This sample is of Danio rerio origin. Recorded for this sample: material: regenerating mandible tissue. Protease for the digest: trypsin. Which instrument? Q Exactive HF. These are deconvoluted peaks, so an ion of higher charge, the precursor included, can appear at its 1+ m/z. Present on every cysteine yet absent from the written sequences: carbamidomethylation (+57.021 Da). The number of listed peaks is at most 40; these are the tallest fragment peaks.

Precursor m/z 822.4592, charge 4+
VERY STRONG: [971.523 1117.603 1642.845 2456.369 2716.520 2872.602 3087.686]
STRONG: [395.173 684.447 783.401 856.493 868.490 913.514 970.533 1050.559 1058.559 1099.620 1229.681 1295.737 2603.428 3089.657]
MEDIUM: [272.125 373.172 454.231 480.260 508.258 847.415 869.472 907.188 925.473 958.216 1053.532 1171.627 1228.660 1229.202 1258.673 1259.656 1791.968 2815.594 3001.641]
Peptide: VVSEGVLFPLQRPNVELNPVKN(+0.98)GDSPIIVR (probable)
Mods: deamidation on N22; Formula: C148H244N40O44; Matched intensity: 45%; Bonds covered: 11 of 29; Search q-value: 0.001; Species: Danio rerio; Observed mass: 3285.808 Da; Order taken from the database: V1-S3, P9-N18, P19-V20, G23-D24, S25-R30
Fragment assignments: 373.172 (int(VSEG)); 454.231 (b(5)-H2O); 684.447 (y(6)); 856.493 (y(8)); 868.490 (y(23) 3+); 958.216 (y(26) 3+); 971.523 (y(9)); 1099.620 (y(10)); 1171.627 (y(21)-NH3 2+); 1295.737 (y(12)); 2456.369 (y(22)); 2603.428 (b(24)); 2716.520 (y(24)); 2815.594 (y(25)); 2872.602 (y(26)); 3001.641 (y(27))